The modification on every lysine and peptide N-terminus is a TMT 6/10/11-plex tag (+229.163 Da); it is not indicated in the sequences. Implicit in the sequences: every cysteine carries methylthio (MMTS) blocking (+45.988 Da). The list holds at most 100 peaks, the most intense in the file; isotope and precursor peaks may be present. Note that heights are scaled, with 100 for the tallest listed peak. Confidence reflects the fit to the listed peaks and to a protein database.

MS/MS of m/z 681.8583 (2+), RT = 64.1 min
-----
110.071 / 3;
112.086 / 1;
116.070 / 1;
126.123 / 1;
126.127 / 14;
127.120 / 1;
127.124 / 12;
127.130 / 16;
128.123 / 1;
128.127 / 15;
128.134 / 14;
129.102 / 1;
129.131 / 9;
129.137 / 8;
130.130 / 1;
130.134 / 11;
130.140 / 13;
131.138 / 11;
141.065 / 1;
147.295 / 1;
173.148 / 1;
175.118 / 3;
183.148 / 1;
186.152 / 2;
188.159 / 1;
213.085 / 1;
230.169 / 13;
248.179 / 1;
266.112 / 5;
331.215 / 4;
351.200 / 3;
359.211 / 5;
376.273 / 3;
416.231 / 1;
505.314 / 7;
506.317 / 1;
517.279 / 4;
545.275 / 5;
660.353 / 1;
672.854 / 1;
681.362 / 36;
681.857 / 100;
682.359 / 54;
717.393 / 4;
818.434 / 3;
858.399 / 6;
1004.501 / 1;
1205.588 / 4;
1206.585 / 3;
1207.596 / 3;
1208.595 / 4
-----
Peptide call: EGETPDEK
Estimated confidence: 99%
Modified residues: only the fixed ones | Molecular formula: C52[13C]8H97N11[15N]2O22 | Matched intensity: 82% | Cleavages seen: 6 of 7 | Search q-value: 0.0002 | Observed mass: 1361.702 Da | Order not shown by the fragments: P5-D6
Peak annotations:
126.12 tag reporter
126.13 tag reporter
127.12 tag reporter
127.12 tag reporter
127.13 tag reporter
128.12 tag reporter
128.13 tag reporter
128.13 tag reporter
129.13 tag reporter
129.14 tag reporter
130.13 tag reporter
130.13 tag reporter
130.14 tag reporter
131.14 tag reporter
213.09 PD internal
230.17 intact tag
331.22 a1
359.21 b1
376.27 y1
416.23 b2
505.31 y2
506.32 y2 M+1
517.28 a3
545.28 b3
672.85 prec-H2O++
681.86 prec++
682.36 prec++ M+1
717.39 y4
818.43 y5
858.40 b6
1004.50 y7

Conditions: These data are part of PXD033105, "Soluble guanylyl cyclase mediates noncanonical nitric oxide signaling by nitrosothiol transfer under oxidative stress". The study covers Mus musculus and Rattus norvegicus. The proteins were cleaved with trypsin. The instrument used was Q Exactive HF.